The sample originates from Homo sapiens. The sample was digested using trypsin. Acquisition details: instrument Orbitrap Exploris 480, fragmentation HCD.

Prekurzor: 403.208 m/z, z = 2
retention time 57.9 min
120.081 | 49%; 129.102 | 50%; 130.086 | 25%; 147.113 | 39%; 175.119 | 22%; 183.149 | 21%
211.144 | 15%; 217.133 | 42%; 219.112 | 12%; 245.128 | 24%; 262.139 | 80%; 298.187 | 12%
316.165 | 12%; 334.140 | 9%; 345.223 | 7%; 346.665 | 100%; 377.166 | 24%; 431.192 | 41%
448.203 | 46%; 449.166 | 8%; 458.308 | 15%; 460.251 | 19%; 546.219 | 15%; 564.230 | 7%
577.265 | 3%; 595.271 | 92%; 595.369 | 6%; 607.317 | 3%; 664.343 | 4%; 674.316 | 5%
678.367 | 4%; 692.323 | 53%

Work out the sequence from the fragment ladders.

From precursor m/z 403.208 and charge 2+, the neutral mass comes to 804.401 Da.

Reading the y ions from the C-terminus, with water plus a proton (19.018) as the start:
y1 147.113: +128.095 = K
y2 262.139: +115.026 = D
y3 377.166: +115.027 = D
y4 448.203: +71.037 = A
y5 595.271: +147.068 = F
y6 692.323: +97.052 = P
Beyond the last y ion, up to the whole peptide (MH+): 113.09 = L/I

Matched to LPFADDK, 804.402 Da calc. These steps cannot tell L from I.

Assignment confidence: almost certain, 99%
Peak annotations:
- 147.113: y1
- 262.139: y2
- 377.166: y3
- 448.203: y4
- 595.271: y5
- 692.323: y6
- 346.665: y6++
- 211.144: b2
- 129.102: y1-H2O
- 130.086: y1-NH3
- 577.265: y5-H2O
- 674.316: y6-H2O
- 183.149: a2
- 217.133: internal-PF-CO
- 219.112: internal-FA
- 245.128: internal-PF
- 316.165: internal-PFA
- 334.140: internal-FAD
- 431.192: internal-PFAD
- 449.166: internal-FADD
- 546.219: internal-PFADD
- 120.081: immonium F